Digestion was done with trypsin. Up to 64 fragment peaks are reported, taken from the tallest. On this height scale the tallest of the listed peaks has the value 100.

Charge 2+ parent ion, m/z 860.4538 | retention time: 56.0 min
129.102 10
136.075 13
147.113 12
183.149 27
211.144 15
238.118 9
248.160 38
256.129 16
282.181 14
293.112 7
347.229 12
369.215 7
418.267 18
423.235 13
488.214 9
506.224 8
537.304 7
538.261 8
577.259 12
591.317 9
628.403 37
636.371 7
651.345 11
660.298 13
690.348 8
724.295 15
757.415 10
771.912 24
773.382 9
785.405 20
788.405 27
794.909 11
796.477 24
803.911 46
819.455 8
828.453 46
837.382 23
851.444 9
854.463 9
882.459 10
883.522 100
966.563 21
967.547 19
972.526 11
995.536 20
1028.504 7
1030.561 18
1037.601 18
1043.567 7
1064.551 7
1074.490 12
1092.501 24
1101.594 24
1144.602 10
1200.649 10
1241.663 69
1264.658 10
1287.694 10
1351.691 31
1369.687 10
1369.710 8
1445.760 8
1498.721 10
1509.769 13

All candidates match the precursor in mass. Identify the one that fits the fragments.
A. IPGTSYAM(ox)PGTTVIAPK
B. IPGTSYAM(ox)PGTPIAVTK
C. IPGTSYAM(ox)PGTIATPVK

B, peptide IPGTSYAM(ox)PGTPIAVTK. Ion matches (b and y): 14 for A, 17 for B and 14 for C.

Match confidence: confident, 99%
Fragment matches: 147.113 is y1, 248.160 is y2, 347.229 is y3, 418.267 is y4, 628.403 is y6, 883.522 is y9, 1030.561 is y10, 1101.594 is y11, 1264.658 is y12, 1351.691 is y13, 1509.769 is y15, 803.911 is y16²⁺, 211.144 is b2, 369.215 is b4, 690.348 is b7, 837.382 is b8, 1092.501 is b11, 129.102 is y1-H2O, 966.563 is y10-CH4SO, 1037.601 is y11-CH4SO, 1287.694 is y13-CH4SO, 1445.760 is y15-CH4SO, 771.912 is y16-CH4SO²⁺, 794.909 is y16-H2O²⁺, 773.382 is b8-CH4SO, 1028.504 is b11-CH4SO, 1074.490 is b11-H2O, 183.149 is a2, 828.453 is prec-CH4SO²⁺, 851.444 is prec-H2O²⁺, 238.118 is internal PGT-H2O, 256.129 is internal PGT, 282.181 is internal PIA, 506.224 is internal PGTSY, 537.304 is internal PGTPIA, 577.259 is internal PGTSYA, 136.075 is imm. Y